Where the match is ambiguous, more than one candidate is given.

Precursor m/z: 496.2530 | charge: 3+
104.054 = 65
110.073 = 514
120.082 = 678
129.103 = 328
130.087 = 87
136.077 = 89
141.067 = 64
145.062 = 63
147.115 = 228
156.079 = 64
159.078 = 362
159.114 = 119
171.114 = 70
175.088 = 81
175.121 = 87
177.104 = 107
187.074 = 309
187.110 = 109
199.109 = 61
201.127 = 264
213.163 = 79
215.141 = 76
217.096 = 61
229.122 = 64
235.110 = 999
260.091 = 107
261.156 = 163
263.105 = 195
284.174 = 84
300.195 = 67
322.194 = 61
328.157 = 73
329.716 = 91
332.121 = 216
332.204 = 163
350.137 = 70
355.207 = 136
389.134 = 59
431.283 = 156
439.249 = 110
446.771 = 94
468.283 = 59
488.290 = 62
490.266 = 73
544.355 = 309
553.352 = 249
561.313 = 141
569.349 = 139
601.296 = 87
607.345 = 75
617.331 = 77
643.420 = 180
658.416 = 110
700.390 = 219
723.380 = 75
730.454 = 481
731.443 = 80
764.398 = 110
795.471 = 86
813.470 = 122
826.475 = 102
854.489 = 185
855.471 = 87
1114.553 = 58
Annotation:
147.115,y1
284.174,y2
355.207,y3
569.349,y5
700.390,y6
813.470,y7
1114.553,y10
601.296,y11 2+
187.074,b2
129.103,y1-H2O
130.087,y1-NH3
795.471,y7-H2O
159.078,a2
260.091,SGD internal
389.134,SGDE internal
104.054,immonium M
110.073,immonium H
Putative IDs:
  DAVSGDELMTLAHK 99%
Modifications: none
Elemental formula: C62H103N17O23S
Theoretical neutral mass: 1485.7133 Da
Mass error: +16.0 ppm
Matched intensity: 30%
Bond coverage: 9 of 13
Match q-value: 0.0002
Protein match: Serine-threonine kinase receptor-associated protein (STRAP, Q9Y3F4)
Peptide ends: one end was not made by the enzyme
Order not fixed by the main ion series: D1-A2, G5-E7, T10-L11

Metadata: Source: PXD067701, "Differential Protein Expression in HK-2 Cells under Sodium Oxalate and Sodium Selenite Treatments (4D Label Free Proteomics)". The biological source of the sample is Homo sapiens. Sample details: strain: HK-2; material: cells. The peptides come from proteins digested with trypsin. Run on Q Exactive, fragmented with HCD.